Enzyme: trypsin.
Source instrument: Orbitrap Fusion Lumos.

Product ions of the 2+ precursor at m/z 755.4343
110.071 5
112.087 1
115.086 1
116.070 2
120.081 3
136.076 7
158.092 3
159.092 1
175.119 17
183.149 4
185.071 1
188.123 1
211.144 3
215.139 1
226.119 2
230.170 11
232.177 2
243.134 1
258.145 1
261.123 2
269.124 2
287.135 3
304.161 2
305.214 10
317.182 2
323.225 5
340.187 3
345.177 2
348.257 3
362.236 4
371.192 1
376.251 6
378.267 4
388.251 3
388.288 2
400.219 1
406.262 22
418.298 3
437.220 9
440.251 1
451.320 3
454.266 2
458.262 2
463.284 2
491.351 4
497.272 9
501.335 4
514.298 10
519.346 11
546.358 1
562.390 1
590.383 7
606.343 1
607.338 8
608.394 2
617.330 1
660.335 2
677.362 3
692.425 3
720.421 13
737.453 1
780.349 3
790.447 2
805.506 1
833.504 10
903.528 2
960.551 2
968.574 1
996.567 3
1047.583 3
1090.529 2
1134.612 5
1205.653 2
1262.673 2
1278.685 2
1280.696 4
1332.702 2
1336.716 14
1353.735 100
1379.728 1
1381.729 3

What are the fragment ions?
175.119: y1
304.161: y2
514.298: y4
677.362: y5
790.447: y6
903.528: y7
960.551: y8
1047.583: y9
1134.612: y10
376.251: b1
463.284: b2
607.338: b4
720.421: b5
833.504: b6
996.567: b7
158.092: y1-17
287.135: y2-17
400.219: y3-17
497.272: y4-17
660.335: y5-17
348.257: a1
692.425: a5
805.506: a6
968.574: a7
258.145: internal SGL
340.187: internal PLE
345.177: internal SSGL
112.087: immonium R-17
136.076: immonium Y
305.214: whole tag

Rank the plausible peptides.
[+304.2071]-ASSGLLYPLER 0.99

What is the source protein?
FACT complex subunit SSRP1 (Ssrp1, Q08943), residues 347 to 357.